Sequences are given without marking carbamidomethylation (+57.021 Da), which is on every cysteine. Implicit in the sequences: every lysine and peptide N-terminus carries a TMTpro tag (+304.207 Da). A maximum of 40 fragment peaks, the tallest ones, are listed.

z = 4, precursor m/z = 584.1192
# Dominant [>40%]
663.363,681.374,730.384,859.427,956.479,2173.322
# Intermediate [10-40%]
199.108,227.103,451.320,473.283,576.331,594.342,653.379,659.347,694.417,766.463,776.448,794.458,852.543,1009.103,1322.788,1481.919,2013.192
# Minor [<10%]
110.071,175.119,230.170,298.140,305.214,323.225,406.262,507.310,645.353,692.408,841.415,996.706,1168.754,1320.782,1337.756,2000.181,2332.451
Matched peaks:
  451.320 y1
  996.706 y3
  1481.919 y8
  852.543 b2
  1337.756 b7
  305.214 cleaved tag
ID: KDPSSVDIKK [0.90]
PTMs: only the fixed ones | Formula: C80[13C]28H185N17[15N]8O29 | Precursor mass error: +0.2 ppm | Bonds covered: 3 of 9 | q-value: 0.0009 | From protein: Tyrosine-protein phosphatase non-receptor type 1 (Ptpn1, P20417) | Residues: 239-248

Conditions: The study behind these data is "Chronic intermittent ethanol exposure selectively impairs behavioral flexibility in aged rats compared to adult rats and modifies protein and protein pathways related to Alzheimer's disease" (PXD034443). Taxonomy: Rattus norvegicus. The sample: material: hippocampus; time: aged (70 weeks old at start); tmt mix: ethanol gavage and water gavage rats; fraction: 13. Digestion was done with trypsin. MS instrument: Q Exactive HF.